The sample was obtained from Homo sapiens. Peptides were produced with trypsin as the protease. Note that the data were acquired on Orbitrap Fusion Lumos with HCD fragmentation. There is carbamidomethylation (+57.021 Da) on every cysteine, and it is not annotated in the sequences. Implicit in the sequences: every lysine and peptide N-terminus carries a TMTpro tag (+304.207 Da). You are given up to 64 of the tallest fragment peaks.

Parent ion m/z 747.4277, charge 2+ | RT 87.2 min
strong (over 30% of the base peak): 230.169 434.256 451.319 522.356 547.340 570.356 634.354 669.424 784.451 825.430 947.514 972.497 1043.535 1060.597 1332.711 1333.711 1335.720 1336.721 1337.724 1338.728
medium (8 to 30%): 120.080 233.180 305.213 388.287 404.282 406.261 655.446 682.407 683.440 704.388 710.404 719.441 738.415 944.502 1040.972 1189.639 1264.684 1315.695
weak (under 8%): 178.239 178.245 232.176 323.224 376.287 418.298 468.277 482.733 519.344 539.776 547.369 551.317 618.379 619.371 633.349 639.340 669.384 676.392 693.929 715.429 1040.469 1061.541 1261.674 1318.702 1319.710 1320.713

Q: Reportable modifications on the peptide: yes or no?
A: No.

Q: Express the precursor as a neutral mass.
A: Result 1492.841 Da; calc: (m/z − 1.00728) × 2.

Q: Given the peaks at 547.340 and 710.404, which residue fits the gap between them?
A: Between the peaks lies a gap of 163.064, matching tyrosine (Y), for which the residue mass is 163.063.

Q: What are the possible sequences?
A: ELYDFAK 0.99

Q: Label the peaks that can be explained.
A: 120.080 imm(F), 305.213 whole tag, 406.261 a1, 434.256 b1, 451.319 y1, 519.344 a2, 522.356 y2, 547.340 b2, 669.424 y3, 682.407 a3, 710.404 b3, 738.415 prec-H2O++, 784.451 y4, 825.430 b4, 944.502 a5, 947.514 y5, 972.497 b5, 1043.535 b6, 1060.597 y6

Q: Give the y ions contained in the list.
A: y1, y2, y3, y4, y5 and y6.

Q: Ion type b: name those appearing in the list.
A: b1, b2, b3, b4, b5 and b6.